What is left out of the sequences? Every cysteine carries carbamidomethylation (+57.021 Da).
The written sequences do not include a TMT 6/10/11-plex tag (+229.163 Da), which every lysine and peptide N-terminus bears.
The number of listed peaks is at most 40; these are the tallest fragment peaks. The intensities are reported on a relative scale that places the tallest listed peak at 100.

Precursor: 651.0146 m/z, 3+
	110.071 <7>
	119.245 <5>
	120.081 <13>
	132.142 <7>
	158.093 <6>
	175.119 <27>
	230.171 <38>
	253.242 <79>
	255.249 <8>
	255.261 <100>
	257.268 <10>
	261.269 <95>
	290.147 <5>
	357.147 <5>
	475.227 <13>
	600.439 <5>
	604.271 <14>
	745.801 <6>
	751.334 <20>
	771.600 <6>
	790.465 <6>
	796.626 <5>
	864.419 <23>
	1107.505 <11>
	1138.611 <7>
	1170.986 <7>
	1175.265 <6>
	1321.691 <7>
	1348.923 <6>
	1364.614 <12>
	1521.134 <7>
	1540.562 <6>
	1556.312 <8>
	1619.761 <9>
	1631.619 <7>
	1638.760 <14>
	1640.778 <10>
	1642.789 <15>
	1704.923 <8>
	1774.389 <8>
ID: KGAENELFEANDR
Estimated confidence: firm
Alternative assignments: -
Modified residues: only the fixed ones
Error: +0.4 ppm
Matched intensity: 28%
Bonds covered: 8 of 12
Residues the ladder does not order: G2-E4, N5-E6, A10-N11
Fragment annotation: [(120.08, "imm. F"), (158.09, "y1-NH3"), (175.12, "y1"), (230.17, "tag ion"), (290.15, "y2"), (475.23, "y4"), (604.27, "y5"), (751.33, "y6"), (864.42, "y7"), (1107.51, "y9"), (1364.61, "y12")]

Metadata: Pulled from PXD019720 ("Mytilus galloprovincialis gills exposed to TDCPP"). The sample is from Mytilus galloprovincialis. Recorded for this sample: run type: fraction series; material: gills; mixed conditions: control, solvent control (acetone) and TDCPP 10 µg/L at 7 and 28 days; extract: high pH reversed-phase peptide fraction; fraction: fraction 3. Proteins were subjected to digestion with trypsin. Measured on LTQ Orbitrap Elite.